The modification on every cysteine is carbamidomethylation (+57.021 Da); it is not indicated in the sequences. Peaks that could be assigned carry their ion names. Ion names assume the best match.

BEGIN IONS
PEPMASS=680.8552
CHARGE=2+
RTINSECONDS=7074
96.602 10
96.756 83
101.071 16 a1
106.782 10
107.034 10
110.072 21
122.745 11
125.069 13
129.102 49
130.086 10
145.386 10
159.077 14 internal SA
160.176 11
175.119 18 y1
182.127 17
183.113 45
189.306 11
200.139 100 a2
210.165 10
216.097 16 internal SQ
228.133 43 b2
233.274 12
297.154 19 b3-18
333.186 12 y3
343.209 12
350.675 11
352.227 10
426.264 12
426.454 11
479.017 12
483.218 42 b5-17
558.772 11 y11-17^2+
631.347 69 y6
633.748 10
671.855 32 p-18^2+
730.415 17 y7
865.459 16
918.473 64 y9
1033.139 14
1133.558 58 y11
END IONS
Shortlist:
  QVSQGMVGQLSAR (secure, 99%)
Modifications: none
Cleavages seen: 6 of 12
Observed mass: 1359.696 Da

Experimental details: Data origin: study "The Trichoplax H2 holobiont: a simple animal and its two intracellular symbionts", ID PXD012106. The sample was obtained from Trichoplax sp. H2. Conditions of this sample: material: whole animals. The peptides result from digestion with trypsin. Instrument: Q Exactive, HCD.